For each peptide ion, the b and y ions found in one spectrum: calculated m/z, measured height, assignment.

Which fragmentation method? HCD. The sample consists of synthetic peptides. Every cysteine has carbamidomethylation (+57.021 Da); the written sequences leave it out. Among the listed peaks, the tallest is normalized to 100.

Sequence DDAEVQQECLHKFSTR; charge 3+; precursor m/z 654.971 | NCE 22
175.1190 <2> (y1)
231.0612 <28> (b2)
302.0983 <28> (b3)
319.6847 <1> (y5^2)
388.2141 <2> (y6^2)
431.1409 <45> (b4)
444.7561 <2> (y7^2)
510.2671 <3> (y4)
524.7715 <9> (y8^2)
530.2093 <22> (b5)
589.2928 <17> (y9^2)
638.3621 <2> (y5)
653.3221 <45> (y10^2)
658.2679 <3> (b6)
717.3513 <100> (y11^2)
766.8856 <97> (y12^2)
831.4069 <46> (y13^2)
866.9254 <27> (y14^2)

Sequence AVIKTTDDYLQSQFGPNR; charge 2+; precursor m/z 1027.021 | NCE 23
171.1128 <19> (b2)
175.1190 <12> (y1)
284.1969 <26> (b3)
386.2146 <19> (y3)
412.2918 <21> (b4)
443.2361 <62> (y4)
513.3395 <26> (b5)
590.3045 <38> (y5)
614.3872 <14> (b6)
718.3631 <19> (y6)
729.4141 <86> (b7)
805.3951 <69> (y7)
844.4411 <62> (b8)
885.4263 <100> (y15^2)
933.4537 <64> (y8)
941.9683 <83> (y16^2)
1007.5044 <17> (b9)
1046.5377 <29> (y9)
1120.5885 <24> (b10)
1209.6011 <76> (y10)
1248.6471 <29> (b11)
1324.6281 <86> (y11)
1335.6791 <14> (b12)
1439.6550 <36> (y12)
1463.7377 <14> (b13)
1540.7026 <52> (y13)
1610.8060 <17> (b14)
1641.7504 <90> (y14)
1769.8453 <14> (y15)

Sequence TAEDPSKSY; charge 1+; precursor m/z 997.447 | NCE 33
173.0921 <13> (b2)
397.2082 <22> (y3)
417.1616 <18> (b4)
484.2402 <10> (y4)
514.2144 <8> (b5)
581.2930 <100> (y5)
601.2464 <8> (b6)
696.3199 <14> (y6)
729.3414 <11> (b7)
816.3734 <26> (b8)
825.3625 <3> (y7)

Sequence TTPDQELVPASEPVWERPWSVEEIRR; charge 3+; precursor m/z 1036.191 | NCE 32
175.1190 <27> (y1)
203.1026 <4> (b2)
444.3041 <3> (y3)
573.3467 <3> (y4)
586.3146 <1> (y9^2)
664.3651 <3> (y10^2)
785.3676 <2> (b7)
821.9261 <1> (y12^2)
884.4360 <1> (b8)
919.9866 <14> (y14^2)
984.5079 <1> (y15^2)
1028.0239 <3> (y16^2)
1052.5259 <1> (b10)
1063.5425 <2> (y17^2)
1112.0688 <100> (y18^2)
1161.6031 <18> (y19^2)
1171.6218 <2> (y9)
1218.1451 <12> (y20^2)
1282.6664 <7> (y21^2)
1346.6957 <2> (y22^2)
1404.2092 <2> (y23^2)
1452.7356 <3> (y24^2)

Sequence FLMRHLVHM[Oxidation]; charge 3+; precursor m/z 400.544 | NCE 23
166.0532 <25> (y1)
258.1360 <2> (y4^2)
261.1598 <9> (b2)
303.1122 <8> (y2)
326.6654 <2> (y5^2)
343.1838 <6> (b5^2)
399.7258 <4> (b6^2)
402.1806 <7> (y3)
404.7160 <4> (y6^2)
449.2600 <3> (b7^2)
470.2362 <100> (y7^2)
515.2646 <6> (y4)
517.7895 <19> (b8^2)
526.7783 <83> (y8^2)
548.3013 <2> (b4)
685.3603 <7> (b5)
798.4443 <2> (b6)
897.5128 <11> (b7)

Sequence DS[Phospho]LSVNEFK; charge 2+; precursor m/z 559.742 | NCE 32
147.1128 <14> (y1)
283.0326 <4> (b2)
294.1812 <23> (y2)
423.2238 <5> (y3)
537.2667 <23> (y4)
636.3351 <23> (y5)
723.3672 <100> (y6)
836.4512 <7> (y7)

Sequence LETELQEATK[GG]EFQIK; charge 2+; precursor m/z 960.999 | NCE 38
147.1128 <20> (y1)
243.1339 <100> (b2)
260.1969 <29> (y2)
344.1816 <63> (b3)
388.2554 <16> (y3)
473.2242 <33> (b4)
535.3239 <56> (y4)
664.3665 <33> (y5)
714.3668 <6> (b6)
906.5043 <28> (y6)
1007.5520 <39> (y7)
1078.5891 <33> (y8)
1207.6317 <38> (y9)
1335.6903 <18> (y10)
1448.7744 <7> (y11)

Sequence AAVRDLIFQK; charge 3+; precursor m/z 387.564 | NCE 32
143.0815 <43> (b2)
147.1128 <66> (y1)
211.6235 <3> (y3^2)
275.1714 <30> (y2)
398.2510 <8> (b4)
422.2398 <80> (y3)
460.2716 <4> (y7^2)
509.8058 <42> (y8^2)
513.2780 <100> (b5)
535.3239 <17> (y4)
545.3244 <36> (y9^2)
626.3621 <80> (b6)
739.4461 <10> (b7)
763.4349 <3> (y6)